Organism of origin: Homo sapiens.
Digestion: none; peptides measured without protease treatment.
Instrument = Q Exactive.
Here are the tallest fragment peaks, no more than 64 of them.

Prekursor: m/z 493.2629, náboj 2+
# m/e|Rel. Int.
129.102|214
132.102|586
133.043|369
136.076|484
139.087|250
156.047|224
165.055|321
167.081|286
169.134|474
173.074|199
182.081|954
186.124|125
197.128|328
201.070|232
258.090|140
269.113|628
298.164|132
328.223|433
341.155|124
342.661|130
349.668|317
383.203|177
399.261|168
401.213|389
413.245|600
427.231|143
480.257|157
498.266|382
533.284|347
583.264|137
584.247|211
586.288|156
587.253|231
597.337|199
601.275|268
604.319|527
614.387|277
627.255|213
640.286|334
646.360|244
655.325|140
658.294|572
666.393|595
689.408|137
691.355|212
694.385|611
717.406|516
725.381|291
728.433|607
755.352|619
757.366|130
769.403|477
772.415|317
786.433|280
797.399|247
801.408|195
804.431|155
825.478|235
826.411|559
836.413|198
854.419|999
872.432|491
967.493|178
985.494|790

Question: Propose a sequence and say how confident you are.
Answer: IPLHNAASY, 0.98

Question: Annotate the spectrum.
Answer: 136.076 immonium Y | 182.081 y1 | 269.113 y2 | 533.284 internal PLHNA | 604.319 internal PLHNAA | 646.360 b6 | 689.408 a7 | 717.406 b7 | 757.366 y7-H2O | 786.433 b8-H2O | 804.431 b8 | 854.419 y8-H2O | 872.432 y8

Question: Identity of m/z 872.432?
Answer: For m/z 872.432, the assignment is y8: the last 8 residues (PLHNAASY), charge 1+.